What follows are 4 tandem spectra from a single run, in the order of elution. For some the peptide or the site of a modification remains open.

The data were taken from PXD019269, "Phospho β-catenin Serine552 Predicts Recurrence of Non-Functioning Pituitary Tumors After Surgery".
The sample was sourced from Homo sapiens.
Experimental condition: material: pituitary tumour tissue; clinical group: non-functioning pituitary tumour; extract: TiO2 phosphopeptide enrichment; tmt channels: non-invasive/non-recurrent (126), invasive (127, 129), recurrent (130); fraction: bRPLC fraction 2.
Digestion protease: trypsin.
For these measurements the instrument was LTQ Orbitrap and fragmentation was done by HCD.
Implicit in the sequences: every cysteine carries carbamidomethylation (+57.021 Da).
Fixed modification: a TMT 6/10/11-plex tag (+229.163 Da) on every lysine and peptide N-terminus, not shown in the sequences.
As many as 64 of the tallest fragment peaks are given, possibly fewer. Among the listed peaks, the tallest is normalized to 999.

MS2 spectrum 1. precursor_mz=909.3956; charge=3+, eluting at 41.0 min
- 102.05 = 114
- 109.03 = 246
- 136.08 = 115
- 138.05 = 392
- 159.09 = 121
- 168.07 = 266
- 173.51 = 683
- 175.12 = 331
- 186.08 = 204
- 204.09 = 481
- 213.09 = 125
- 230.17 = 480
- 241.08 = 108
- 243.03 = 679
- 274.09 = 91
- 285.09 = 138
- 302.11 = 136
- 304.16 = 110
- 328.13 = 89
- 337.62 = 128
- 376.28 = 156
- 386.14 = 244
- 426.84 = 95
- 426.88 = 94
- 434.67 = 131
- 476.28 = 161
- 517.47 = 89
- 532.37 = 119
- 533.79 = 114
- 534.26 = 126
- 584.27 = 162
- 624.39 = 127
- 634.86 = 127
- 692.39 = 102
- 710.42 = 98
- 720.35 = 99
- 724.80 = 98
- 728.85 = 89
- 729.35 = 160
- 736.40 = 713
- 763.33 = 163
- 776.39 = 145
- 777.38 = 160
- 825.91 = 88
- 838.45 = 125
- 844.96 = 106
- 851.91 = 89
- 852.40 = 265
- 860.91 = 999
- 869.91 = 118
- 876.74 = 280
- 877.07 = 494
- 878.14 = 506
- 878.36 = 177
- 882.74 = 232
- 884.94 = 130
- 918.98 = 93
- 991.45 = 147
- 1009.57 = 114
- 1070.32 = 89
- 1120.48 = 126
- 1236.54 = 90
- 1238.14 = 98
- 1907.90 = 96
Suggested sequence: SLDS[Phospho]DESEDEEDDYQQKR
Confidence: uncertain, 60%
Runners-up: S[Phospho]LDSDESEDEEDDYQQKR (outside chance, 20%); SLDSDES[Phospho]EDEEDDYQQKR (outside chance, 5%)
Positional isomers that this scan does not fully resolve.
Matched peaks for the first candidate: 175.12 y1, 532.37 y2, 476.28 y5^2+, 533.79 y6^2+, 720.35 y9^2+, 729.35 b5-H3PO4, 876.74 parent-H3PO4^3+, 102.05 imm(E), 136.08 imm(Y), 230.17 cleaved tag, 877.07 parent-H3PO4^3+ iso1

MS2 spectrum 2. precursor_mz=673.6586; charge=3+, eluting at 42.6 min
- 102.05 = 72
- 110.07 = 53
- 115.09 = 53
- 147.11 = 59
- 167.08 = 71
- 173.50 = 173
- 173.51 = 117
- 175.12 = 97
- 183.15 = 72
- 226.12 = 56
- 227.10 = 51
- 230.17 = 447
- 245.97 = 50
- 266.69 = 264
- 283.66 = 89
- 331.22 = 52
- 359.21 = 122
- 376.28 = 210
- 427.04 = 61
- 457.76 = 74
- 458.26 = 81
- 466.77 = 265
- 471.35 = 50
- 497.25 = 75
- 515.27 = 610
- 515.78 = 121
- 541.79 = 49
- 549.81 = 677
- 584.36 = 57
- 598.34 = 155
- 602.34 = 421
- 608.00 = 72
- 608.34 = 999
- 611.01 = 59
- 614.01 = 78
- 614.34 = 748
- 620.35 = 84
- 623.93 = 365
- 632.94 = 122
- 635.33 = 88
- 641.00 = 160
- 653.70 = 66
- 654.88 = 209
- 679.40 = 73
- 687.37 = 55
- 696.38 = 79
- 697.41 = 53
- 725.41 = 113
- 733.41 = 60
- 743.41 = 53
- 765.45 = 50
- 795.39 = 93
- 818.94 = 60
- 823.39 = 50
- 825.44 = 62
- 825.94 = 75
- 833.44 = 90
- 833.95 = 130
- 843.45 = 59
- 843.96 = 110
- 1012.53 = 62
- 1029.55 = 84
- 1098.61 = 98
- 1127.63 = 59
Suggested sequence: ESS[Phospho]PIPS[Phospho]PTSDRK
Confidence: probable, 85%
Runners-up: ES[Phospho]SPIPS[Phospho]PTSDRK (outside chance, 10%)
Positional isomers that this scan does not fully resolve.
Matched peaks for the first candidate: 376.28 y1, 266.69 y2^2+, 466.77 y6^2+, 359.21 b1, 823.39 b5, 457.76 y6-H2O^2+, 458.26 y6-NH3^2+, 1098.61 y8-H3PO4, 549.81 y8-H3PO4^2+, 654.88 y10-H3PO4^2+, 515.27 b3-H3PO4, 725.41 b5-H3PO4, 331.22 a1, 795.39 a5, 641.00 parent-H3PO4^3+, 102.05 imm(E), 230.17 cleaved tag

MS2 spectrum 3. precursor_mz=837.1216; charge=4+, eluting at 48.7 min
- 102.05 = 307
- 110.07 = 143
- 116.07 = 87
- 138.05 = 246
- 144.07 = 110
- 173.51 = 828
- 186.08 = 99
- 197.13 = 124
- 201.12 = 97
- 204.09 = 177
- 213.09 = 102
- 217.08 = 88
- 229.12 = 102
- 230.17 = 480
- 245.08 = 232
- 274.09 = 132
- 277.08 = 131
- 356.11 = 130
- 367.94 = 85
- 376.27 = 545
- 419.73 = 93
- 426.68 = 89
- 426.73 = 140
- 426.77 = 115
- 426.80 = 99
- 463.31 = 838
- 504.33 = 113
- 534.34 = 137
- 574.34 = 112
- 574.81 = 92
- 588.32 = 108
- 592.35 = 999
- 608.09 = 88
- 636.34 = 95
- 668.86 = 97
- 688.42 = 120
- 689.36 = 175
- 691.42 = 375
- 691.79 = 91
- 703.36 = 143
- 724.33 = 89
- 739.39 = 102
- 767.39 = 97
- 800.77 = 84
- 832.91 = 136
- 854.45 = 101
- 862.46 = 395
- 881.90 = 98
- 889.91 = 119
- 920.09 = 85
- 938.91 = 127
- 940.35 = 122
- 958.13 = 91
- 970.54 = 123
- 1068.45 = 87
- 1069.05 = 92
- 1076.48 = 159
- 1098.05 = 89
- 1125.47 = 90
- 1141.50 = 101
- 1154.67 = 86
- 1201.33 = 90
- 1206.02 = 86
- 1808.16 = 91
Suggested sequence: ETQTPLATHQS[Phospho]EEDEEDEEM[Oxidation]VESK
Confidence: probable, 90%
Runners-up: ETQTPLAT[Phospho]HQSEEDEEDEEM[Oxidation]VESK (outside chance, 10%)
Positional isomers that this scan does not fully resolve.
Matched peaks for the first candidate: 376.27 y1, 463.31 y2, 592.35 y3, 691.42 y4, 419.73 y5^2+, 588.32 b3, 689.36 b4, 970.54 b7, 668.86 b10^2+, 938.91 b14^2+, 1125.47 b17^2+, 574.34 y3-H2O, 703.36 b11-H3PO4^2+, 889.91 b14-H3PO4^2+, 1076.48 b17-H3PO4^2+, 102.05 imm(E), 110.07 imm(H), 230.17 cleaved tag

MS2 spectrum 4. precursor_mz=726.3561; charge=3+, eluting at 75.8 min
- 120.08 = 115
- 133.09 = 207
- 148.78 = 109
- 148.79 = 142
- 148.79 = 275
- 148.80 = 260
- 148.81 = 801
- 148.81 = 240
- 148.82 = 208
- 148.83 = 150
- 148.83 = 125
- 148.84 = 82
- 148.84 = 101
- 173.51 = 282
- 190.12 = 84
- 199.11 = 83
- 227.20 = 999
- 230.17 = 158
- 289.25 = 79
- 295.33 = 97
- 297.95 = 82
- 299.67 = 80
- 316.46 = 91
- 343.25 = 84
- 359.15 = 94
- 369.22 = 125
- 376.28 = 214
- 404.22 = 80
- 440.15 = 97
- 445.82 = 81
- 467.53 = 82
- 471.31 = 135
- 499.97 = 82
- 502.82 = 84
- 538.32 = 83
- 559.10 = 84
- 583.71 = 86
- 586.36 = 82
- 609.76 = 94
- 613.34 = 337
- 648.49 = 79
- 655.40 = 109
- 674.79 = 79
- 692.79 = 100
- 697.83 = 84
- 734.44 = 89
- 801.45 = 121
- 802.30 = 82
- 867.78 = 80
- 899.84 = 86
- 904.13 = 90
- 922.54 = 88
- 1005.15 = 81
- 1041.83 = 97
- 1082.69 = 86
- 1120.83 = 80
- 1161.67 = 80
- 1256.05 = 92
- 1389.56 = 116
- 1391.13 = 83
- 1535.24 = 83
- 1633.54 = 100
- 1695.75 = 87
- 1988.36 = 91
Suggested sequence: LQPSSS[Phospho]PENSLDPFPPR
Confidence: uncertain, 40%
Runners-up: LQPSSSPENS[Phospho]LDPFPPR (outside chance, 35%); LQPSS[Phospho]SPENSLDPFPPR (outside chance, 15%)
Positional isomers that this scan does not fully resolve.
Matched peaks for the first candidate: 369.22 y3, 613.34 y5, 343.25 b1, 471.31 b2, 655.40 b4, 120.08 imm(F), 230.17 cleaved tag